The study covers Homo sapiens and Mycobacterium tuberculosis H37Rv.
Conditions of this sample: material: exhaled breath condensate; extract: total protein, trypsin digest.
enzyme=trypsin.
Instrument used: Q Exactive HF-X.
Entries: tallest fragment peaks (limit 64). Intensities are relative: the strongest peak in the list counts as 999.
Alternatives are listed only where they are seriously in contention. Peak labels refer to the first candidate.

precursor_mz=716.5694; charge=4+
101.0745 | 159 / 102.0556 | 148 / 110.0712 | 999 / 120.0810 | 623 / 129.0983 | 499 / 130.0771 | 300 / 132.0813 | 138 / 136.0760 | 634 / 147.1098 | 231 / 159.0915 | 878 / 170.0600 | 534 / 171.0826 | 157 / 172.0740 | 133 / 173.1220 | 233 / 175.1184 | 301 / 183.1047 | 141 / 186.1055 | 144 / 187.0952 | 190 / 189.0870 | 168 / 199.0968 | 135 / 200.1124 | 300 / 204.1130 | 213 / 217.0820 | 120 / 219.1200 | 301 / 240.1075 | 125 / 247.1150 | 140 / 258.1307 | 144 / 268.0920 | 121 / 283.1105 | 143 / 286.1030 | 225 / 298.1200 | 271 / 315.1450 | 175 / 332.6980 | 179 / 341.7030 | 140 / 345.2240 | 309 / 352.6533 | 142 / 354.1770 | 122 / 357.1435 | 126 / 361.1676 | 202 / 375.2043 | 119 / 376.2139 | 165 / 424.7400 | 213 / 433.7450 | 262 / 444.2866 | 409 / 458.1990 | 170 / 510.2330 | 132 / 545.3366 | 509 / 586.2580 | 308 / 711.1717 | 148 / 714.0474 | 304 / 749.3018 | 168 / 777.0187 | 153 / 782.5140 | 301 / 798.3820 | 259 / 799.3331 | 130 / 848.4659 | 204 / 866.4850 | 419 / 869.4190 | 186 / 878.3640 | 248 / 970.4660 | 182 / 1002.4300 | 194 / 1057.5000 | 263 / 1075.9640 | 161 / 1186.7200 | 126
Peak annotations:
imm E: 102.0556
imm H: 110.0712
imm F: 120.0810
imm Y: 136.0760
imm W: 159.0915
b2-NH3: 298.1200
b2: 315.1450
y3: 376.2139
y16^2+: 1002.4300
y17^2+: 1075.9640
ID: WQQGNVFSC(+119.00)SVMHEALHNHYTQK
Estimated probability: 30%
Precursor neutral mass: 2862.248 Da